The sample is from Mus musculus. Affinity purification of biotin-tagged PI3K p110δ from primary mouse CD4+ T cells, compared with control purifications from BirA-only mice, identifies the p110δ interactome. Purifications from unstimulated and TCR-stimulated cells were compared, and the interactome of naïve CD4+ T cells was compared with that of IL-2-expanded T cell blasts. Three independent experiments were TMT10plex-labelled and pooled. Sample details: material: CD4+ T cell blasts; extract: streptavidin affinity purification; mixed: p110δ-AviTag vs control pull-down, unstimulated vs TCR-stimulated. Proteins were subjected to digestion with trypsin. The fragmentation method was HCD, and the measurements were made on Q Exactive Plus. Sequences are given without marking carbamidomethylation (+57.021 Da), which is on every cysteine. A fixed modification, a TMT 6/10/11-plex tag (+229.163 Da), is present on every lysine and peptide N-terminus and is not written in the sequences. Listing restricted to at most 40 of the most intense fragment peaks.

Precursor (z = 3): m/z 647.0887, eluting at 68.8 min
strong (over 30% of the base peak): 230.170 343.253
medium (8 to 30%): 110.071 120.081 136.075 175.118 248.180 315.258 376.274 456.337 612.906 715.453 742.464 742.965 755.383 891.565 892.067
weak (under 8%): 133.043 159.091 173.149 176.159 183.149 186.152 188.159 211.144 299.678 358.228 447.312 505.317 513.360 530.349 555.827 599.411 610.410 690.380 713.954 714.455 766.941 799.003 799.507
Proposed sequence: LIGPSLGKPLEK
Conf.: 0.99
Formula: C82[13C]12H162N17[15N]3O22; Theoretical neutral mass: 1938.2486 Da; Precursor mass error: -2.2 ppm; Backbone bonds with an ion: 7 of 11; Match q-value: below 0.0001; Taxon: Mus musculus; Order not fixed by the main ion series: S5-K8, P9-L10
Fragment ions: [(230.17, "intact tag"), (315.26, "a1+"), (343.25, "b1+"), (358.23, "y4++"), (376.27, "y1+"), (456.34, "b2+"), (505.32, "y2+"), (513.36, "b3+"), (610.41, "b4+"), (612.91, "b8++"), (713.95, "y9++"), (714.46, "y9++ isotope"), (715.45, "y4+"), (742.46, "y10++"), (742.97, "y10++ isotope"), (799.00, "y11++"), (799.51, "y11++ isotope")]